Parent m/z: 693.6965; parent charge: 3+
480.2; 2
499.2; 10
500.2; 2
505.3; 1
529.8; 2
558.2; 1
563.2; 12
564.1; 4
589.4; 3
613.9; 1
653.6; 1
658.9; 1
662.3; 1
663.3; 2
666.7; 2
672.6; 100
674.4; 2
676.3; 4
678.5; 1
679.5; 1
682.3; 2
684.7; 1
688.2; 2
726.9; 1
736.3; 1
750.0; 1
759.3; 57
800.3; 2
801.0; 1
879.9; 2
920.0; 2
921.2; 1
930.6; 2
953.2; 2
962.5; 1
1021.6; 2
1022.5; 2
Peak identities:
m/z 1021.6: y9
m/z 589.4: y10 2+
m/z 759.3: y13 2+
m/z 563.2: b3
m/z 676.3: b4
m/z 953.2: b15 2+
m/z 564.1: b3 iso1
Possible sequences:
  [TMT6plex]-AM[Oxidation]DIPERPLTTESAFR | 99%
Chemical formula: C87[13C]4H148N23[15N]O29S | Monoisotopic mass: 2078.0669 Da | Intensity explained: 36% | Bond coverage: 5 of 15 | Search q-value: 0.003 | From protein: Transaldolase (PAPYR_925, A0ABQ8UW30) | Location: 761-776 | Observed mass: 2078.068 Da | Residues whose order the peaks leave open: A1-D3, P5-E6, P8-F15

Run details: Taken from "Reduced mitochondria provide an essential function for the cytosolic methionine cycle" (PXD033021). This one is from Paratrimastix pyriformis. Recorded for this sample: material: cells; tmt channels: differential centrifugation subcellular fractions (LOPIT). The peptides come from proteins digested with trypsin. These are CID spectra acquired on Orbitrap Fusion. Fragment m/z values are accurate only to about 0.5.